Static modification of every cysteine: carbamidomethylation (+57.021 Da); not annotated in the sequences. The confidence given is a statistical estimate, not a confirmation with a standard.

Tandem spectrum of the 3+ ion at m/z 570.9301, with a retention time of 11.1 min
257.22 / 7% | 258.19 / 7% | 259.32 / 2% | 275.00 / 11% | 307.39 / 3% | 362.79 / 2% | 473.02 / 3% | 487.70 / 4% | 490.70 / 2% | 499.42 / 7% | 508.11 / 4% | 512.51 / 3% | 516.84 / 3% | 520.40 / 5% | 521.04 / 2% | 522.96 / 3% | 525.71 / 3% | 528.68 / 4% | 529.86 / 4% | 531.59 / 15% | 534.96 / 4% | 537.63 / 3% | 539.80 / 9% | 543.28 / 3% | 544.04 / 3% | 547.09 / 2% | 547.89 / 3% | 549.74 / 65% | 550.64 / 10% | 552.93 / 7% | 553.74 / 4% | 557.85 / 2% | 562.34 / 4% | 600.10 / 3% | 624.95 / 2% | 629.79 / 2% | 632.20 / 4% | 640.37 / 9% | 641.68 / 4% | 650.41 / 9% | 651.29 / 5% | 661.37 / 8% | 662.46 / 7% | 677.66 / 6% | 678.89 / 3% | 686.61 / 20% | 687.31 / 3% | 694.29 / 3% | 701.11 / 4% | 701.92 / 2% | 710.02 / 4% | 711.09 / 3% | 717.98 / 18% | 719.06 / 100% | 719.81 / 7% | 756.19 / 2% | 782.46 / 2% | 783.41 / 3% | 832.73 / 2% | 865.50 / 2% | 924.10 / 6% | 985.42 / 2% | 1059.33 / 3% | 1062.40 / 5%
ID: M(ox)EIM(ox)HIHHPYDQK
How sure: 99%
Next best: none found
Modified residues: oxidation on M1 and oxidation on M4; Formula: C74H111N21O22S2; Monoisotopic mass: 1709.7654 Da; Mass error: +1.8 ppm; Intensity explained: 36%; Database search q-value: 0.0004; Protein: Riboflavin biosynthesis protein (C8U37_10799, A0A2T5ILN9); Location: 1-13; Protein's organism: Trichococcus patagoniensis; Observed mass: 1709.768 Da; Residues whose order the peaks leave open: M1-E2, I3-H8, Y10-D11, Q12-K13
Marked peaks:
257.22 / 7% <unassigned> | 258.19 / 7% <unassigned> | 259.32 / 2% <unassigned> | 275.00 / 11% <y2> | 307.39 / 3% <unassigned> | 362.79 / 2% <unassigned> | 473.02 / 3% <unassigned> | 487.70 / 4% <unassigned> | 490.70 / 2% <unassigned> | 499.42 / 7% <unassigned> | 508.11 / 4% <unassigned> | 512.51 / 3% <unassigned> | 516.84 / 3% <unassigned> | 520.40 / 5% <unassigned> | 521.04 / 2% <unassigned> | 522.96 / 3% <unassigned> | 525.71 / 3% <unassigned> | 528.68 / 4% <unassigned> | 529.86 / 4% <unassigned> | 531.59 / 15% <b8++> | 534.96 / 4% <y4-H2O> | 537.63 / 3% <unassigned> | 539.80 / 9% <unassigned> | 543.28 / 3% <unassigned> | 544.04 / 3% <unassigned> | 547.09 / 2% <unassigned> | 547.89 / 3% <unassigned> | 549.74 / 65% <unassigned> | 550.64 / 10% <unassigned> | 552.93 / 7% <y4> | 553.74 / 4% <y4 isotope> | 557.85 / 2% <unassigned> | 562.34 / 4% <unassigned> | 600.10 / 3% <unassigned> | 624.95 / 2% <unassigned> | 629.79 / 2% <unassigned> | 632.20 / 4% <unassigned> | 640.37 / 9% <unassigned> | 641.68 / 4% <unassigned> | 650.41 / 9% <unassigned> | 651.29 / 5% <unassigned> | 661.37 / 8% <y10++ or b10++> | 662.46 / 7% <unassigned> | 677.66 / 6% <unassigned> | 678.89 / 3% <unassigned> | 686.61 / 20% <unassigned> | 687.31 / 3% <unassigned> | 694.29 / 3% <unassigned> | 701.11 / 4% <unassigned> | 701.92 / 2% <unassigned> | 710.02 / 4% <unassigned> | 711.09 / 3% <unassigned> | 717.98 / 18% <y11++> | 719.06 / 100% <b11++> | 719.81 / 7% <unassigned> | 756.19 / 2% <unassigned> | 782.46 / 2% <unassigned> | 783.41 / 3% <unassigned> | 832.73 / 2% <unassigned> | 865.50 / 2% <unassigned> | 924.10 / 6% <unassigned> | 985.42 / 2% <unassigned> | 1059.33 / 3% <unassigned> | 1062.40 / 5% <unassigned>

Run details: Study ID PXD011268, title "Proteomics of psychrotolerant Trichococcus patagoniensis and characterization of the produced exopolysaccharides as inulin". Biological source: Trichococcus patagoniensis. Recorded for this sample: strain: DSM 18806T; material: cells; treatment: growth at 30 °C; extract: French press lysate, in-gel tryptic digest; fraction: gel slice c. The peptides result from digestion with trypsin. MS instrument: LTQ Orbitrap | fragmentation: CID. Expect fragment mass errors of up to 0.5 m/z.